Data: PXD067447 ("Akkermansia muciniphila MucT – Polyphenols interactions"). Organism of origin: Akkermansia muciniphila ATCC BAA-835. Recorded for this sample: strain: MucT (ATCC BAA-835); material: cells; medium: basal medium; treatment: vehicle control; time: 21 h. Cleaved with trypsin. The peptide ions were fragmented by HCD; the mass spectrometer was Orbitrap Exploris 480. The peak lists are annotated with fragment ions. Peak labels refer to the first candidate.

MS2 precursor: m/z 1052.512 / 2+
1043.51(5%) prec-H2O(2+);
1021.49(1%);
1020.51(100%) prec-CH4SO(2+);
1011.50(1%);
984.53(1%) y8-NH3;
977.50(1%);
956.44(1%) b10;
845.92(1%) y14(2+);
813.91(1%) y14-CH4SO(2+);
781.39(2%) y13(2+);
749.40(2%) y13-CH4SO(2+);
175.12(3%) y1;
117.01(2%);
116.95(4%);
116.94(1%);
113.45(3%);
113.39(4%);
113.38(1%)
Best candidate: AAAAEEGVQEM[Oxidation]PERVMTIR, probability 0.55 / AAAAEEGVQEMPERVM[Oxidation]TIR, probability 0.05
The doubt is over which residue is modified.